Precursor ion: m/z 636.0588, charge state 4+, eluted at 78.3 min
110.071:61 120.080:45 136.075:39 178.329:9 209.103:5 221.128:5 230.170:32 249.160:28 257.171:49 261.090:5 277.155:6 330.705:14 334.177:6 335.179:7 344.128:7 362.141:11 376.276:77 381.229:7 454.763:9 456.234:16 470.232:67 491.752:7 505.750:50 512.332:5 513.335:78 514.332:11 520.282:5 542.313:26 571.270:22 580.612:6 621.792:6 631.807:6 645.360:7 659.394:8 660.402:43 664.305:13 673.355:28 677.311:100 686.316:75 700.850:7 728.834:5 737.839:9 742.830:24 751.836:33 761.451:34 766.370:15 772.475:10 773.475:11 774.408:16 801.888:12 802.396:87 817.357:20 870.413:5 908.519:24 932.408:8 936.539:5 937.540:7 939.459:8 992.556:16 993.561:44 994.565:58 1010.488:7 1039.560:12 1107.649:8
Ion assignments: y1 +K[TMT6plex] at 376.276, y2 +H at 513.335, y2^2 at 257.171, y3 +F at 660.402, y3^2 at 330.705, y4 +T at 761.451, y4^2 at 381.229, y5 +F at 908.519, y5^2 at 454.763, y6 +M at 1039.560, y6^2 at 520.282, y9^2 +ETM at 700.850, y10^2 +M at 766.370, y11^2 +A at 801.888, y12^2 +H at 870.413, y12^3 at 580.612, b3 +[TMT6plex]-PSQ at 542.313, b4 +M at 673.355, b5 +E at 802.396, b6 +H at 939.459, b6^2 at 470.232, b7 +A at 1010.488, b7^2 at 505.750, b8^2 +M at 571.270, b10^2 +ET at 686.316, b11^2 +M at 751.836, b12^2 +M at 817.357, b10-18^2 at 677.311, b11-18^2 at 742.830, b14-18^2 at 932.408, a4 at 645.360, precursor-17^4 at 631.807, internal-HA at 209.103, internal-ME at 261.090, internal-MET-18 at 344.128, internal-MET at 362.141, Imm-H at 110.071, Imm-F at 120.080, whole tag at 230.170
Possible peptides:
1) [TMT6plex]-PSQMEHAMETMMFTFHK[TMT6plex] (prob. 99%)
Modifications: a TMT 6/10/11-plex tag on the N-terminus and a TMT 6/10/11-plex tag on K17; Elemental formula: C106[13C]8H175N25[15N]2O30S4; Intensity explained: 76%; Bonds covered: 13 of 16; Source protein: Protein S100-A10 (S100A10, P60903); Protein positions: 2-18; Order not shown by the fragments: P1-Q3, E9-T10

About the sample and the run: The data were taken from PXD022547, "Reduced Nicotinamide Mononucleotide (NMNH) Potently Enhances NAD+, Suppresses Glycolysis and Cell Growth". The sample was taken from Homo sapiens. Sample conditions: material: cultured cells. The digest was prepared with trypsin. Run on Orbitrap Fusion Lumos, fragmented with HCD.